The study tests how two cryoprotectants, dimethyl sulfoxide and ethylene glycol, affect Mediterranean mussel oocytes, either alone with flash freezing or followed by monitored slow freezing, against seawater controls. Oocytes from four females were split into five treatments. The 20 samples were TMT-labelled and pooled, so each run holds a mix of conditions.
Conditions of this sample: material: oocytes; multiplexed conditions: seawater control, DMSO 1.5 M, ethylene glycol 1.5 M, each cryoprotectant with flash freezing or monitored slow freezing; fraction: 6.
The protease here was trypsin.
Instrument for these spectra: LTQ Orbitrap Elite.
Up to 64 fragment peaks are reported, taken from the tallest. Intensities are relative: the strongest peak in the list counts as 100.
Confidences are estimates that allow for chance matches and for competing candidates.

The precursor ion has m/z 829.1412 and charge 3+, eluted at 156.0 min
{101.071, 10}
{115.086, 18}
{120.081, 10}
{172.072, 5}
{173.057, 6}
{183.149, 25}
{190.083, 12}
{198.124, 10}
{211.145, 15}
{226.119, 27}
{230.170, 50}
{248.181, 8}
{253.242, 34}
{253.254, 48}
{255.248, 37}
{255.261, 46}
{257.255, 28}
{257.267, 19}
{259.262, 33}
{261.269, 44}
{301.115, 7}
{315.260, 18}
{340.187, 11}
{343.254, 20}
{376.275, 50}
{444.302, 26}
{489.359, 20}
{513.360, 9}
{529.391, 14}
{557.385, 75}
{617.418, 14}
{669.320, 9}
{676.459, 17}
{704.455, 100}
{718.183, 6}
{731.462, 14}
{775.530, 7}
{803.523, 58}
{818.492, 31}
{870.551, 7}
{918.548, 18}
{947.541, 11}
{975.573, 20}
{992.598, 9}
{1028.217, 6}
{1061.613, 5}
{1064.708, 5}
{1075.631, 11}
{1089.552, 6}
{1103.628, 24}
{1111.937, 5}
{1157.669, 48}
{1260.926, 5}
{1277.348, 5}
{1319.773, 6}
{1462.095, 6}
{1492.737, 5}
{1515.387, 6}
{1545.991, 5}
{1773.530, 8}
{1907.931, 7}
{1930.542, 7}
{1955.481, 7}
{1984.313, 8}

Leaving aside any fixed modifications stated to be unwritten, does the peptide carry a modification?
Yes, this peptide carries a TMT 6/10/11-plex tag on the N-terminus, deamidation on N6 and a TMT 6/10/11-plex tag on K18.

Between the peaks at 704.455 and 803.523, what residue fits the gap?
For a gap of 99.068, the match is valine (V), with residue mass 99.068.

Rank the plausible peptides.
(tmt)-ITLFVN(deam)GQPQPLESNQIK(tmt) (very high, 99%)

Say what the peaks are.
101.071 -> imm. Q | 120.081 -> imm. F | 173.057 -> internal N(deam)G | 183.149 -> internal PL-CO | 198.124 -> internal QP-CO | 211.145 -> internal PL | 226.119 -> internal QP | 230.170 -> intact tag | 301.115 -> internal N(deam)GQ | 315.260 -> a(1) | 340.187 -> internal PLE | 343.254 -> b(1) | 376.275 -> y(1) | 444.302 -> b(2) | 489.359 -> y(2) | 529.391 -> a(3) | 557.385 -> b(3) | 617.418 -> y(3) | 669.320 -> internal PLESNQ | 676.459 -> a(4) | 704.455 -> b(4) | 731.462 -> y(4) | 775.530 -> a(5) | 803.523 -> b(5) | 818.492 -> y(5) | 918.548 -> b(6) | 947.541 -> y(6) | 975.573 -> b(7) | 1075.631 -> a(8) | 1103.628 -> b(8) | 1157.669 -> y(8)

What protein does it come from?
Protein TFG (MGAL_10B091861, A0A8B6E2S6), residues 82 to 99.